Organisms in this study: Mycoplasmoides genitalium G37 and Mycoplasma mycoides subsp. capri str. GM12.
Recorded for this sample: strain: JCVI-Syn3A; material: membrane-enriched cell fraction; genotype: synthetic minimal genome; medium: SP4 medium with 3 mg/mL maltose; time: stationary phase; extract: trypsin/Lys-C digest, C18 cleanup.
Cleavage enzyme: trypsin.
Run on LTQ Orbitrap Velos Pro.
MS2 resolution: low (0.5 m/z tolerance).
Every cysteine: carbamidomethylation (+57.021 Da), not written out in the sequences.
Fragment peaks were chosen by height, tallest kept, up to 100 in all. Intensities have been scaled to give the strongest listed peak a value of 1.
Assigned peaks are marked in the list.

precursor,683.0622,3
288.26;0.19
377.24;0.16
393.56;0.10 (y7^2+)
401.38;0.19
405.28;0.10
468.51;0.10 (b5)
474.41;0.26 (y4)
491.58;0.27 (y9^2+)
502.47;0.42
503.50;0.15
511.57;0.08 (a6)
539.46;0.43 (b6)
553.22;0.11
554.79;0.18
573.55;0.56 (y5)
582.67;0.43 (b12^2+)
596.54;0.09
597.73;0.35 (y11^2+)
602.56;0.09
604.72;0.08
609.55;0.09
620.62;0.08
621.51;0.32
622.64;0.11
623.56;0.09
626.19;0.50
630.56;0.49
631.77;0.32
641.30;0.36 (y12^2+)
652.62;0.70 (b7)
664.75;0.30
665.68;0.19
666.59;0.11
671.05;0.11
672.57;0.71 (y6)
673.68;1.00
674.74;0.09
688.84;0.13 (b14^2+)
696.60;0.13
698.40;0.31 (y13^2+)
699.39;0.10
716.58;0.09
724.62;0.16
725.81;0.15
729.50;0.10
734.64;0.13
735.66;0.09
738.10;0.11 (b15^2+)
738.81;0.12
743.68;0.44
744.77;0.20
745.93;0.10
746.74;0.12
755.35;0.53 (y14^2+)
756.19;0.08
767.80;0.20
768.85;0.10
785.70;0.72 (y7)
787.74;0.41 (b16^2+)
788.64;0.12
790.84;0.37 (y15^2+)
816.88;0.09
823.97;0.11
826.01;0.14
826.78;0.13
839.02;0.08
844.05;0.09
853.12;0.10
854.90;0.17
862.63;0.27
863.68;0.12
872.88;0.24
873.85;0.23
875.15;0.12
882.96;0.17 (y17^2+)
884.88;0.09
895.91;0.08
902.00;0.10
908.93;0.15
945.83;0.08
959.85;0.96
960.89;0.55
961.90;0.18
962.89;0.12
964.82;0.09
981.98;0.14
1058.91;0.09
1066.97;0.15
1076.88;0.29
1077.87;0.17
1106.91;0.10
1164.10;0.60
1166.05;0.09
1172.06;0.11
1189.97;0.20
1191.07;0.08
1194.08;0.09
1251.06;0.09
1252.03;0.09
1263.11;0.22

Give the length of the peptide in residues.
Number of residues: 20.

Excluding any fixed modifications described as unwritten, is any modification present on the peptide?
Modifications to report: none.

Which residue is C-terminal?
Lysine, K.

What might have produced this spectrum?
- GLILAAIDSPDPVIVVEPTK [near certain, 99%]

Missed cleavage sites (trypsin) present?
None present.